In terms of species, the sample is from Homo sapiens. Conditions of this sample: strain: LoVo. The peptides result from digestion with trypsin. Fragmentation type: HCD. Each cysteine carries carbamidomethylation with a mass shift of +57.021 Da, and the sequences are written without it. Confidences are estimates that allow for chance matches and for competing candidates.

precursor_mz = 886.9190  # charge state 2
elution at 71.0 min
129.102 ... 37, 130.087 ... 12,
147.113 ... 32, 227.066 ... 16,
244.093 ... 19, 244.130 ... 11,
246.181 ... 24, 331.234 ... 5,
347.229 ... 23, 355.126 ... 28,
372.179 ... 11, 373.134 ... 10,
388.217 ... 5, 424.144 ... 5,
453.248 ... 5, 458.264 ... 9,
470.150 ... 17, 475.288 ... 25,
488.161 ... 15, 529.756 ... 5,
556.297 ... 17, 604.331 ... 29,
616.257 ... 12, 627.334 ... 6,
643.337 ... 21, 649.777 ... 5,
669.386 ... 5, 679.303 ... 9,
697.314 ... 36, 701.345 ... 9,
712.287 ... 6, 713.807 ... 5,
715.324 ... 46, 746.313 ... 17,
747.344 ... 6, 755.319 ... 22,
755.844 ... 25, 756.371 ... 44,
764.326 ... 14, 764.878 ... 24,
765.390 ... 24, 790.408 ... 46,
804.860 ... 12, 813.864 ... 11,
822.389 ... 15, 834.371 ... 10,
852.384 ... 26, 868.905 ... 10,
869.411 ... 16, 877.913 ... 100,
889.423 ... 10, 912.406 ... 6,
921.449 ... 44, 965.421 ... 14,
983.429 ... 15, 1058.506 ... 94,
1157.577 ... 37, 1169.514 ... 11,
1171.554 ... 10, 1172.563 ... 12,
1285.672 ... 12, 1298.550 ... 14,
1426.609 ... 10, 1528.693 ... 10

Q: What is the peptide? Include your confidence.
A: EDQDKVHMWEQTVK [confident]

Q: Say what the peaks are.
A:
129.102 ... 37 y(1)-H2O, 130.087 ... 12 y(1)-NH3,
147.113 ... 32 y(1), 227.066 ... 16 b(2)-H2O,
244.093 ... 19 int DQ, 244.130 ... 11 int DK,
246.181 ... 24 y(2), 331.234 ... 5 unassigned,
347.229 ... 23 y(3), 355.126 ... 28 b(3)-H2O,
372.179 ... 11 unassigned, 373.134 ... 10 b(3),
388.217 ... 5 unassigned, 424.144 ... 5 unassigned,
453.248 ... 5 unassigned, 458.264 ... 9 y(4)-NH3,
470.150 ... 17 b(4)-H2O, 475.288 ... 25 y(4),
488.161 ... 15 b(4), 529.756 ... 5 y(8)++,
556.297 ... 17 unassigned, 604.331 ... 29 y(5),
616.257 ... 12 b(5), 627.334 ... 6 unassigned,
643.337 ... 21 y(10)++, 649.777 ... 5 b(10)++,
669.386 ... 5 unassigned, 679.303 ... 9 unassigned,
697.314 ... 36 b(6)-H2O, 701.345 ... 9 unassigned,
712.287 ... 6 unassigned, 713.807 ... 5 b(11)++,
715.324 ... 46 b(6), 746.313 ... 17 unassigned,
747.344 ... 6 unassigned, 755.319 ... 22 b(12)-H2O++,
755.844 ... 25 unassigned, 756.371 ... 44 y(12)-NH3++,
764.326 ... 14 b(12)++, 764.878 ... 24 y(12)++,
765.390 ... 24 unassigned, 790.408 ... 46 y(6),
804.860 ... 12 b(13)-H2O++, 813.864 ... 11 b(13)++,
822.389 ... 15 y(13)++, 834.371 ... 10 b(7)-H2O,
852.384 ... 26 b(7), 868.905 ... 10 unassigned,
869.411 ... 16 unassigned, 877.913 ... 100 prec-H2O++,
889.423 ... 10 unassigned, 912.406 ... 6 unassigned,
921.449 ... 44 y(7), 965.421 ... 14 b(8)-H2O,
983.429 ... 15 b(8), 1058.506 ... 94 y(8),
1157.577 ... 37 y(9), 1169.514 ... 11 b(9),
1171.554 ... 10 unassigned, 1172.563 ... 12 unassigned,
1285.672 ... 12 y(10), 1298.550 ... 14 b(10),
1426.609 ... 10 b(11), 1528.693 ... 10 unassigned

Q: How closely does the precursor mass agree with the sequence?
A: By calculation the m/z is 886.9172, which means an error of +2.0 ppm.

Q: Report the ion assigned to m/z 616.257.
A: m/z: 616.257 | Ion: b(5) | Description: the first 5 residues (EDQDK), charge 1+

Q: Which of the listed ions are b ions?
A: b3, b4, b5, b6, b7, b8, b9, b10, b11, b12 and b13.

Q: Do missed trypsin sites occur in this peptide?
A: Uncut after K5; total 1.